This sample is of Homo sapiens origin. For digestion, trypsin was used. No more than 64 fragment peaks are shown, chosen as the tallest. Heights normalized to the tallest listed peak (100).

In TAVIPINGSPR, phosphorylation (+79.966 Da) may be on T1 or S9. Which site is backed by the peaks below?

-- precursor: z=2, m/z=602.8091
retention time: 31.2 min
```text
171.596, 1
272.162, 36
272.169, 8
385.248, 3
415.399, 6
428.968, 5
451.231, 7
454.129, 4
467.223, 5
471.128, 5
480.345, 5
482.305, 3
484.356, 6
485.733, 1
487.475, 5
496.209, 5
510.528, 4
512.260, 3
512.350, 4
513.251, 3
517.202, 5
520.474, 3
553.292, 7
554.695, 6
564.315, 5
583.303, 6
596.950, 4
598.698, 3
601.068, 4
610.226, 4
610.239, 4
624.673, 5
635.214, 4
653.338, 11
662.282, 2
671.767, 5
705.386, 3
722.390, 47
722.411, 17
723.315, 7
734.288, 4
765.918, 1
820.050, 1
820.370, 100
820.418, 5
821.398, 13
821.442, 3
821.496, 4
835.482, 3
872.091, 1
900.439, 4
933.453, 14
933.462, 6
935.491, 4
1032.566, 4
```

The position is S9, as in TAVIPINGS(ph)PR. The fragment evidence, b3 at 272.162, y6 at 723.315 and y7 at 820.370, agrees with S9 but not with T1.

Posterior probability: 99%
Interpreted peaks: y7 (820.370), y7-H3PO4 (722.390), b3 (272.162), b9 (933.453), y2 (272.169), y6 (723.315), y8++ (467.223), y5 (610.239), b9-H3PO4 (835.482), y5-H3PO4 (512.260), b4 (385.248), b5 (482.305)